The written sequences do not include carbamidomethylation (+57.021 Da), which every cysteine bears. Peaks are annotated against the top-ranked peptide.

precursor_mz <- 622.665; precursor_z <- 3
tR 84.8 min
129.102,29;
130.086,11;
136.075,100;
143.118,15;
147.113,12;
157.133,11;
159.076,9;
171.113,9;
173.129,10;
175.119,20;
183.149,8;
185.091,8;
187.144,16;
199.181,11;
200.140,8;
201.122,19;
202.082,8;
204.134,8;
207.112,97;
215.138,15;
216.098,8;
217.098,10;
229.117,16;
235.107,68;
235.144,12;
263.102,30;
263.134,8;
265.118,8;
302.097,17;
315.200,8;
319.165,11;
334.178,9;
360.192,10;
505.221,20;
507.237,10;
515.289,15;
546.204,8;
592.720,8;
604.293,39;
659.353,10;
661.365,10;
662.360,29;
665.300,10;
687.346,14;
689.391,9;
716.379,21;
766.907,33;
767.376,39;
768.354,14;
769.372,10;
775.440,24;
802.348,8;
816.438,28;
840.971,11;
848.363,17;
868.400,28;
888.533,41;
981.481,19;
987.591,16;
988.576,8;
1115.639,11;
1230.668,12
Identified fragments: 147.113: y1, 515.289: y4, 662.360: y5, 775.440: y6, 888.533: y7, 987.591: y8, 1115.639: y9, 1230.668: y10, 659.353: y11^2, 716.379: y12^2, 766.907: y13^2, 816.438: y14^2, 235.107: b2, 334.178: b3, 129.102: y1-18, 130.086: y1-17, 217.098: b2-18, 207.112: a2, 173.129: int VT-28, 201.122: int VT, 202.082: int NS, 216.098: int TN, 136.075: immonium Y
Candidate: AYVTNSDQVLLFRPDK [firm]
PTMs: none | Molecular formula: C84H132N22O26 | Monoisotopic mass: 1864.9683 Da | Explained intensity: 53% | Bond coverage: 12 of 15 | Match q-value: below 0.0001 | Taxon: Bacillus atrophaeus | Observed mass: 1864.973 Da

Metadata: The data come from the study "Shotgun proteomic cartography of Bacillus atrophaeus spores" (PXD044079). The specimen is from Bacillus atrophaeus ATCC 9372. Recorded for this sample: strain: ATCC 9372; material: spores; extract: SDS-PAGE single band, trypsin digest. The digestion used trypsin. Mass spectrometer: Q Exactive HF.